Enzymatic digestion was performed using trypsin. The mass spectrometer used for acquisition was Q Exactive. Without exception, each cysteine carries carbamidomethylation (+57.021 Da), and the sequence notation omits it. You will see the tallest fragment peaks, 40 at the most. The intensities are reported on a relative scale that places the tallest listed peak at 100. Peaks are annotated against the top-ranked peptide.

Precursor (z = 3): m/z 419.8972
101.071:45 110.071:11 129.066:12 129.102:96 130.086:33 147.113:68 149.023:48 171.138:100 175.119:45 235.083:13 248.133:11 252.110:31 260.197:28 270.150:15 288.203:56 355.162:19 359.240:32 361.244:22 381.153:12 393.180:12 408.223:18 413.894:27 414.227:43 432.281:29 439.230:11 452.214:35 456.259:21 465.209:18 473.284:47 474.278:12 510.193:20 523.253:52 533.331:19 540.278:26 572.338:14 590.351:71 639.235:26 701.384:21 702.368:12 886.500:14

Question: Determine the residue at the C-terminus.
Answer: K, that is, lysine.

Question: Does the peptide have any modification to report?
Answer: The answer is no.

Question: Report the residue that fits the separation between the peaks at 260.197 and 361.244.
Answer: The gap amounts to 101.047; the matching residue is threonine (T) at residue mass 101.048.

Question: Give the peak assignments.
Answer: 147.113 is y1 +K, 260.197 is y2 +L, 361.244 is y3 +T, 432.281 is y4 +A, 533.331 is y5 +T, 590.351 is y6 +G, 886.500 is y9 +PAQ, 540.278 is b5, 129.102 is y1-H2O, 130.086 is y1-NH3, 572.338 is y6-H2O, 701.384 is y7-NH3, 355.162 is b3-NH3, 452.214 is b4-NH3, 523.253 is b5-NH3, 101.071 is a1, 413.894 is precursor-H2O+++, 414.227 is precursor-NH3+++

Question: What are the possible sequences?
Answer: QDKPAQGTATLK - 0.99

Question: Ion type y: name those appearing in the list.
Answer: y1, y2, y3, y4, y5, y6 and y9.